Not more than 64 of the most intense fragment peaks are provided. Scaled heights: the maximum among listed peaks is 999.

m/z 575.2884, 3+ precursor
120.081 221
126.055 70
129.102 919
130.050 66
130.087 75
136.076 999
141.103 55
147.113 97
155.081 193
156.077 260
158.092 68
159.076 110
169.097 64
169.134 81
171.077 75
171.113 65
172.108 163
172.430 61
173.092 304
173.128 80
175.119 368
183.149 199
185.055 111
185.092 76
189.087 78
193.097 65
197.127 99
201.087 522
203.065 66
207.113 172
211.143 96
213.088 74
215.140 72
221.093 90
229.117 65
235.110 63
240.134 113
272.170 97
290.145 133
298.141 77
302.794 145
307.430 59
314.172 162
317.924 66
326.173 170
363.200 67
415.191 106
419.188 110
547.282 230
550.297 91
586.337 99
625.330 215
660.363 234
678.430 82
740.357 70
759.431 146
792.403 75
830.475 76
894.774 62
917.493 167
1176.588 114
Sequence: AELAYGSDSAVLKEDR 50%; alternatively AELAYGSDSAVIKEDR 50%
I/L variants: identical fragment masses.
Neutral mass: 1722.843 Da
Peak labels under the best match: y1+ (175.12) | y2+ (290.15) | y3+ (419.19) | y4+ (547.28) | y5+ (660.36) | y6+ (759.43) | y7+ (830.48) | y8+ (917.49) | y11+ (1176.59) | b2+ (201.09) | b3+ (314.17) | y1-NH3+ (158.09) | a2+ (173.09) | immonium Y (136.08)

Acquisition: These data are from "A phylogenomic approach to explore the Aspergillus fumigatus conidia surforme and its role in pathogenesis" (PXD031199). The sample: material: conidial surface peptides (trypsin shaving); medium: potato dextrose agar. The peptides come from proteins digested with trypsin. Acquisition instrument: Q Exactive HF.